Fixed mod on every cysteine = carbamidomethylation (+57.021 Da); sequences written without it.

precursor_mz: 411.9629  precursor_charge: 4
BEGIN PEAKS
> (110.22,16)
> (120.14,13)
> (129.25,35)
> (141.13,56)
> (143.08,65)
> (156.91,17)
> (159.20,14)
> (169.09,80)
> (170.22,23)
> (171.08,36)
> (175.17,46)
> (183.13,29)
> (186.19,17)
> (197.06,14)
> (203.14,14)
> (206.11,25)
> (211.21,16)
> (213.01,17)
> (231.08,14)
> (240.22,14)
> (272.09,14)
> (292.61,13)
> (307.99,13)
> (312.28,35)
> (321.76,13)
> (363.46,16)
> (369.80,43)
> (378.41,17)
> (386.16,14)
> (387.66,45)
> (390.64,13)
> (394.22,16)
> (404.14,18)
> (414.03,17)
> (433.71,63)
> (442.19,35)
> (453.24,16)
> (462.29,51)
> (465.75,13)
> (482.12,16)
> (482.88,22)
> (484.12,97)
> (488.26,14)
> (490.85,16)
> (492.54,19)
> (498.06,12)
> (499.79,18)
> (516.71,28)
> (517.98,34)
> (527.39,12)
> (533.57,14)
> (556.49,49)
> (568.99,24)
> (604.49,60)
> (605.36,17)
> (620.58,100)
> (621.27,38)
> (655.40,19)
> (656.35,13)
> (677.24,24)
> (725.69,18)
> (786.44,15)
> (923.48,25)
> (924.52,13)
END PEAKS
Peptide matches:
* VAPAVANVHMEDVHR 0.99
Modified residues: none
Formula: C70H113N23O21S
Theoretical neutral mass: 1643.8202 Da
Mass error: +1.4 ppm
Backbone bonds with an ion: 7 of 14
Species: Methylorubrum extorquens
Residues the ladder does not order: V1-A2, P3-V5, N7-V8, E11-H14
Fragment annotation: 175.17 [y1]; 655.40 [y5]; 786.44 [y6]; 923.48 [y7]; 462.29 [y7(2+)]; 568.99 [y9(2+)]; 604.49 [y10(2+)]; 492.54 [y13(3+)]; 171.08 [b2]; 143.08 [a2]; 240.22 [a3]; 312.28 [y2 or b7(2+)]; 110.22 [H immonium]; 924.52 [y7 iso1]

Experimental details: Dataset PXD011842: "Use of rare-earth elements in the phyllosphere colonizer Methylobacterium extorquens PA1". Sample species: Methylorubrum extorquens PA1. Conditions of this sample: strain: PA1; material: bacterial cells. The peptides result from digestion with trypsin. Mass spectrometer Orbitrap Fusion, fragmentation HCD. Fragments were measured at unit resolution, so match them within 0.5 m/z.